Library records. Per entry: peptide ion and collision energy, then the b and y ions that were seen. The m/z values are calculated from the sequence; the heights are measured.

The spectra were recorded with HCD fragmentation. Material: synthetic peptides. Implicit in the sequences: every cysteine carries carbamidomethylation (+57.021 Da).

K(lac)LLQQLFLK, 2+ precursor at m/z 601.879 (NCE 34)
147.113 | 31 y1
260.197 | 18 y2
314.207 | 39 b2
342.208 | 1 b5^2
407.265 | 29 y3
427.292 | 27 b3
520.349 | 18 y4
555.350 | 4 b4
648.408 | 18 y5
683.409 | 8 b5
776.466 | 28 y6
796.493 | 3 b6
889.551 | 100 y7
1002.635 | 32 y8

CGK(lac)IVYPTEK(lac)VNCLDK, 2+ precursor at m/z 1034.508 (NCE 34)
147.113 | 27 y1
262.140 | 52 y2
375.224 | 38 y3
560.771 | 100 b9^2
719.848 | 47 y11^2
961.455 | 31 b15^2
1693.792 | 29 b13

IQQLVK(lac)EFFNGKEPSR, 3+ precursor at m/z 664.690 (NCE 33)
175.119 | 43 y1
242.150 | 100 b2
262.151 | 8 y2
359.204 | 78 y3
370.208 | 44 b3
394.206 | 10 y7^2
467.741 | 11 y8^2
488.246 | 28 y4
541.275 | 11 y9^2
605.796 | 17 y10^2
616.341 | 10 y5
673.363 | 41 y6
705.854 | 80 y11^2
755.388 | 46 y12^2
787.406 | 55 y7
811.930 | 36 y13^2
875.960 | 16 y14^2
934.474 | 56 y8
1081.542 | 78 y9
1210.585 | 79 y10
1410.701 | 59 y11
1509.770 | 19 y12

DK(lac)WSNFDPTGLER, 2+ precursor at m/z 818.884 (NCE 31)
175.119 | 11 y1
304.162 | 8 y2
316.150 | 67 b2
336.687 | 1 y6^2
417.246 | 3 y3
474.267 | 8 y4
502.230 | 17 b3
524.757 | 1 y9^2
575.315 | 3 y5
582.254 | 1 b9^2
589.262 | 3 b4
661.312 | 2 y11^2
672.367 | 100 y6
703.305 | 1 b5
761.370 | 1 y12^2
787.394 | 17 y7
850.373 | 3 b6
934.463 | 14 y8
1048.506 | 14 y9
1135.538 | 40 y10
1321.617 | 27 y11
1333.606 | 1 b11

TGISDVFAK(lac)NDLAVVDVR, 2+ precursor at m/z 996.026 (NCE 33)
159.076 | 11 b2
175.119 | 77 y1
272.160 | 10 b3
274.187 | 100 y2
359.193 | 6 b4
389.214 | 8 y3
488.283 | 5 y4
587.351 | 5 y5
771.472 | 6 y7

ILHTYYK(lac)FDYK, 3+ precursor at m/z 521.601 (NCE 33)
147.113 | 31 y1
227.175 | 3 b2
286.639 | 4 y4^2
310.176 | 100 y2
364.234 | 26 b3
386.697 | 3 y5^2
425.203 | 30 y3
465.282 | 17 b4
572.271 | 65 y4
628.345 | 22 b5
668.814 | 3 y9^2
725.356 | 2 y10^2
772.388 | 35 y5
791.409 | 22 b6
935.451 | 11 y6
991.525 | 3 b7
1098.514 | 6 y7
1199.562 | 15 y8

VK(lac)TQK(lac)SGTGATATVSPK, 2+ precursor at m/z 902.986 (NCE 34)
147.113 | 14 y1
244.166 | 39 y2
300.192 | 80 b2
331.198 | 55 y3
401.239 | 33 b3
430.266 | 10 y4
529.298 | 15 b4
531.314 | 19 y5
602.351 | 14 y6
703.398 | 16 y7
729.414 | 8 b5
774.436 | 7 y8
831.457 | 21 y9
932.505 | 21 y10
989.526 | 48 y11
1076.558 | 100 y12
1276.674 | 50 y13
1404.733 | 19 y14
1505.781 | 51 y15

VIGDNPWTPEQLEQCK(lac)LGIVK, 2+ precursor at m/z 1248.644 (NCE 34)
147.113 | 69 y1
213.160 | 56 b2
246.181 | 66 y2
416.287 | 100 y4
499.251 | 81 b5
529.371 | 60 y5
729.487 | 47 y6
883.431 | 42 b8
1109.526 | 28 b10